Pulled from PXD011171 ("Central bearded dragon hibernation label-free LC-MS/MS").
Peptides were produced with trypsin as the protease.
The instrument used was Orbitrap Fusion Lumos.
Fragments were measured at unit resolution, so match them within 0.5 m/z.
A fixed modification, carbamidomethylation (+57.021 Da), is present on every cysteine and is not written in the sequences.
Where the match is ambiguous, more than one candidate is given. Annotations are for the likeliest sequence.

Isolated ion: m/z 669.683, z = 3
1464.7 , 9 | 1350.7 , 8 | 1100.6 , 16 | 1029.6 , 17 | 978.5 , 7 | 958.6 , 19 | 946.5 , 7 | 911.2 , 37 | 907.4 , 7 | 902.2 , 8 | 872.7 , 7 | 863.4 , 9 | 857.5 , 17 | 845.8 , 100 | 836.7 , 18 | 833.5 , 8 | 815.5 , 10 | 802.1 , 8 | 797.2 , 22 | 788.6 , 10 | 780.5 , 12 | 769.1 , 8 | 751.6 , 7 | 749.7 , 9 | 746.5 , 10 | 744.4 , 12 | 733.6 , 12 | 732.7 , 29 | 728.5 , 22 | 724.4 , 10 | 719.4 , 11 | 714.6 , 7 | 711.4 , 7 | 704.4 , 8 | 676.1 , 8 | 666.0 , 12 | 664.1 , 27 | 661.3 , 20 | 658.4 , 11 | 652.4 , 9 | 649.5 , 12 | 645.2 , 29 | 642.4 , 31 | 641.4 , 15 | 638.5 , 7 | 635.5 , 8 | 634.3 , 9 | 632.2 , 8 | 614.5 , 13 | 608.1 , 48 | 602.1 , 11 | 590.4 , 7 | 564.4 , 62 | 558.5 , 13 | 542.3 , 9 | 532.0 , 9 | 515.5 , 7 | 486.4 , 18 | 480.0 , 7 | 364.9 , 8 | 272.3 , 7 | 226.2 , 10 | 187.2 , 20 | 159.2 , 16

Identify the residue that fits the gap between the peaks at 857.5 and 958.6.
The gap equals 101.1 and corresponds to threonine (T), which has a residue mass of 101.0.

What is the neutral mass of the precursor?
Using (m/z − 1.00728) × 3, the mass is 2006.027 Da.

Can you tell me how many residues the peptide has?
Length: 18 residues.

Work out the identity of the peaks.
272.3 = y2, 486.4 = y4, 614.5 = y5, 728.5 = y6, 364.9 = y6^2+, 857.5 = y7, 958.6 = y8, 480.0 = y8^2+, 1029.6 = y9, 515.5 = y9^2+, 1100.6 = y10, 1350.7 = y12, 676.1 = y12^2+, 1464.7 = y13, 732.7 = y13^2+, 797.2 = y14^2+, 532.0 = y14^3+, 845.8 = y15^2+, 564.4 = y15^3+, 911.2 = y16^2+, 608.1 = y16^3+, 187.2 = b2, 744.4 = b7, 907.4 = b8, 978.5 = b9, 711.4 = y6-17, 836.7 = y15-18^2+, 902.2 = y16-18^2+, 159.2 = a2, 664.1 = p-18^3+

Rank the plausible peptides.
SVMPKNSYAATENKTLPR
How sure: secure, 99%

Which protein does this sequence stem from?
BAR/IMD domain-containing adapter protein 2 (BAIAP2, A0ABM5FN34), residues 356 to 373.

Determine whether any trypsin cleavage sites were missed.
Yes; the enzyme missed 2, after K5 and K14.

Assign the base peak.
Ion y15^2+ is the peak at m/z 845.8: the last 15 residues (PKNSYAATENKTLPR), charge 2+.